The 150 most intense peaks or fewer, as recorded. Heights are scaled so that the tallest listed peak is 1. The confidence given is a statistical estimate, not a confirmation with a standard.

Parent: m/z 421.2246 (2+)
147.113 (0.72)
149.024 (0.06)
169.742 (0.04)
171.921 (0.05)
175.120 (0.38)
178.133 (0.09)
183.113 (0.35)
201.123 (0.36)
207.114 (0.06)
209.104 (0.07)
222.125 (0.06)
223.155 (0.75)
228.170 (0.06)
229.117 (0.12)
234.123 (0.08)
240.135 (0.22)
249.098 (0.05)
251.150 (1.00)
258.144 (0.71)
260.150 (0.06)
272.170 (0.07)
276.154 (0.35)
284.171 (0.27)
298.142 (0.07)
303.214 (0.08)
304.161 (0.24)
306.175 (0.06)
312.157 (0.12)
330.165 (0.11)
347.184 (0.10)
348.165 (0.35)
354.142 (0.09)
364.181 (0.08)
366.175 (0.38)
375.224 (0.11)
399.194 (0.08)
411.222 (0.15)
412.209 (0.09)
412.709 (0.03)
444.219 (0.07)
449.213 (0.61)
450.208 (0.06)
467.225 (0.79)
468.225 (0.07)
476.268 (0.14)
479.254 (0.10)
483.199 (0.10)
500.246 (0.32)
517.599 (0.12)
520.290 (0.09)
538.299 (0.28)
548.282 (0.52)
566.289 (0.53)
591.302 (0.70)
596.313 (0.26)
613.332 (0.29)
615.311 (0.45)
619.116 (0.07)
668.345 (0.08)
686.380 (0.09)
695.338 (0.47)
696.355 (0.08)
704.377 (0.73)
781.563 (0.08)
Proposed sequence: HLDTVEK
Chance of being right: 99%
Mods: none
Calculated monoisotopic mass: 840.4341 Da
Matched intensity: 68%
Bond coverage: 6 of 6
Measured neutral mass: 840.435 Da
Residues the ladder does not order: none
Peak assignments: 251.150 [b2], 467.225 [b4], 223.155 [a2], 704.377 [y6], 147.113 [y1], 258.144 [y2-H2O], 591.302 [y5], 449.213 [b4-H2O], 566.289 [b5], 548.282 [b5-H2O], 695.338 [b6], 366.175 [b3], 201.123 [int TV], 183.113 [int TV-H2O], 276.154 [y2], 348.165 [b3-H2O], 538.299 [a5], 476.268 [y4], 312.157 [int LDT-H2O], 229.117 [int LD], 330.165 [int LDT], 375.224 [y3], 686.380 [y6-H2O], 468.225 [b4 13C]

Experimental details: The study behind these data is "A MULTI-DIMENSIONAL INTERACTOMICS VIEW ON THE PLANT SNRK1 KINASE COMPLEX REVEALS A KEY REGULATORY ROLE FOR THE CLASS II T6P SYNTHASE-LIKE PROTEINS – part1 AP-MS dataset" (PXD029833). The sample was prepared from Arabidopsis thaliana. GSrhino tag affinity purification on IgG magnetic beads from total protein extracts (some with DSP cross-linking or digitonin, or TAP), on-bead or in-solution Trypsin/Lys-C digestion, label-free LC-MS/MS on LTQ Orbitrap Velos or Q Exactive. The protein sample was treated with trypsin for digestion.